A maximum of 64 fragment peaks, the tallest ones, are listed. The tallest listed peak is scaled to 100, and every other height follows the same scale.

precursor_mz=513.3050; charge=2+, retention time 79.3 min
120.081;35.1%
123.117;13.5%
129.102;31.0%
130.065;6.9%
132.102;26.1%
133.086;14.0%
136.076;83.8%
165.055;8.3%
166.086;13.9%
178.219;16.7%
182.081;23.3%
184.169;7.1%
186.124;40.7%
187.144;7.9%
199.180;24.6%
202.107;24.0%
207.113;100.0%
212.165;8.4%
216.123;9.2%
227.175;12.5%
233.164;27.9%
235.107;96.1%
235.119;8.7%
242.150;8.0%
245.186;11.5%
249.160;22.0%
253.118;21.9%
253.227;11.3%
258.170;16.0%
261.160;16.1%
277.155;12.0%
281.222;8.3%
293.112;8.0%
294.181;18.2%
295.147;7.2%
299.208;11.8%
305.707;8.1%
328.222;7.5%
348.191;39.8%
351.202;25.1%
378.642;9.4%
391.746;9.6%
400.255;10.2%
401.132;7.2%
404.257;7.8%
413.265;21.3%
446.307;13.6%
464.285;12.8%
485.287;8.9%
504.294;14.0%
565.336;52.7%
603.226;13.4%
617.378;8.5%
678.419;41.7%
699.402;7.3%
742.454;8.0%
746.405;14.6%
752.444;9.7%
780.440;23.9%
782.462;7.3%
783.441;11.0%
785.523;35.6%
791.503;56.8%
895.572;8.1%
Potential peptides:
* AYLITLGKF	0.50
* AYLLTLGKF	0.50
The I/L forms fit the peaks equally well.
Precursor neutral mass: 1024.595 Da
Peaks accounted for, taking the likeliest candidate: 120.08 -> immonium F, 136.08 -> immonium Y, 166.09 -> y1, 186.12 -> int GK, 199.18 -> int LI-CO, 207.11 -> a2, 227.18 -> int LI, 235.11 -> b2, 277.16 -> y2-NH3, 294.18 -> y2, 299.21 -> int LGK, 328.22 -> int LIT, 348.19 -> b3, 351.20 -> y3, 400.26 -> int TLGK, 464.29 -> y4, 565.34 -> y5, 678.42 -> y6, 791.50 -> y7

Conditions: Biological source: Homo sapiens. The sample: extract: HLA-I bound peptides (immunoprecipitation). The samples were not digested with a protease. Spectra from Orbitrap Fusion Lumos, fragmentation method HCD.